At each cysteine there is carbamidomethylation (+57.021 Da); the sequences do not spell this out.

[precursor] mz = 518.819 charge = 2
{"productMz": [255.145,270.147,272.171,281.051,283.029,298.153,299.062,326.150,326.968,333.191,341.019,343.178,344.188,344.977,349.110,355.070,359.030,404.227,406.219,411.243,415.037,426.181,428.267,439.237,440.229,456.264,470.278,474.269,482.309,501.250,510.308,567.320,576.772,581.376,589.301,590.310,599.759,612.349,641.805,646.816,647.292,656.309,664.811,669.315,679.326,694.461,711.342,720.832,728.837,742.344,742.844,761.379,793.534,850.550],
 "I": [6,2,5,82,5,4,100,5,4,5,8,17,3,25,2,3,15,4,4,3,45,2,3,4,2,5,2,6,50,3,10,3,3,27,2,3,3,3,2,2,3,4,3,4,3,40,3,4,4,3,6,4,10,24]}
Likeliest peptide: WGVIVPLPR [0.99]
Calculated mass: 1035.6229 Da | Intensity explained: 33% | Bond coverage: 6 of 8 | Measured neutral mass: 1035.623 Da
Fragment annotation: 255.145 -> y2-NH3 | 272.171 -> y2 | 343.178 -> b3 | 428.267 -> a4 | 456.264 -> b4 | 482.309 -> y4 | 510.308 -> precursor-NH3++ | 581.376 -> y5 | 694.461 -> y6 | 793.534 -> y7 | 850.550 -> y8

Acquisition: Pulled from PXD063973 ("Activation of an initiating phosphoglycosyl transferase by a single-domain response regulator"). In terms of species, the sample is from Myxococcus xanthus DK 1622. Sample conditions: strain: DK1622 background; material: cells. Proteolysis: trypsin. Fragment spectra were generated by HCD and measured on Orbitrap Exploris 480.